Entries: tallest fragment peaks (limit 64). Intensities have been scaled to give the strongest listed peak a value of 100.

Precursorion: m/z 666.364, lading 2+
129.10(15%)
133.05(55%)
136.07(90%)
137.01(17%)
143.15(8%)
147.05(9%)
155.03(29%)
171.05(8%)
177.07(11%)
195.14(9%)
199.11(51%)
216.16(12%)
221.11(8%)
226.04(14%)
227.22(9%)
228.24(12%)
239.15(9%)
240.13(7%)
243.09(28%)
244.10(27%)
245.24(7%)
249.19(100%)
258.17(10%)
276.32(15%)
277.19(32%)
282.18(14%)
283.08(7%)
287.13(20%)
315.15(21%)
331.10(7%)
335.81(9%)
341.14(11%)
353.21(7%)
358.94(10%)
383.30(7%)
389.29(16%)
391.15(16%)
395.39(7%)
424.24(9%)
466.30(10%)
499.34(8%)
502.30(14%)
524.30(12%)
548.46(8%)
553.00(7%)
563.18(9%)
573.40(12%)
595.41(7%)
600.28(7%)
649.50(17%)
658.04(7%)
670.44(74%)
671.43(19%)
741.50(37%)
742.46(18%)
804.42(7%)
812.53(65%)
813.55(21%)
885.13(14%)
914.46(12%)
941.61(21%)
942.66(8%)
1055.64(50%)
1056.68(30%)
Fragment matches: 147.05 is y1+, 276.32 is y2+, 389.29 is y3+, 573.40 is y5+, 670.44 is y6+, 335.81 is y6++, 741.50 is y7+, 812.53 is y8+, 941.61 is y9+, 1055.64 is y10+, 277.19 is b2+, 391.15 is b3+, 129.10 is y1-H2O+, 258.17 is y2-H2O+, 249.19 is a2+, 502.30 is b4-H2O+ or y4+, 671.43 is y6+ isotope, 742.46 is y7+ isotope, 813.55 is y8+ isotope, 942.66 is y9+ isotope
Peptide call: YLNEAAPALIEK (secure)
Modifications: none; Formula: C61H98N14O19; Bond coverage: 9 of 11; From protein: Large ribosomal subunit protein uL5 (rplE, B8I7Z1); Location: 8-19

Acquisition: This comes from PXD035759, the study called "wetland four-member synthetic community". A four-species synthetic wetland community (cellulolytic fermenter, sulfate reducer, hydrogenotrophic and acetoclastic methanogens) was grown on cellulose for 7 days, with or without daily sulfate addition, to study cross-feeding and the response to sulfate intrusion. Recorded for this sample: organism: Ruminiclostridium cellulolyticum + Desulfovibrio vulgaris + Methanospirillum hungatei + Methanosaeta concilii; strain: H10 + Hildenborough + JF-1 + GP6; material: cells (quad-culture cell pellet); medium: modified VM medium with 10 g/L cellulose. Digestion: trypsin. Instrument = LTQ Orbitrap Elite; fragmentation = HCD. Fragment tolerance: 0.5 m/z.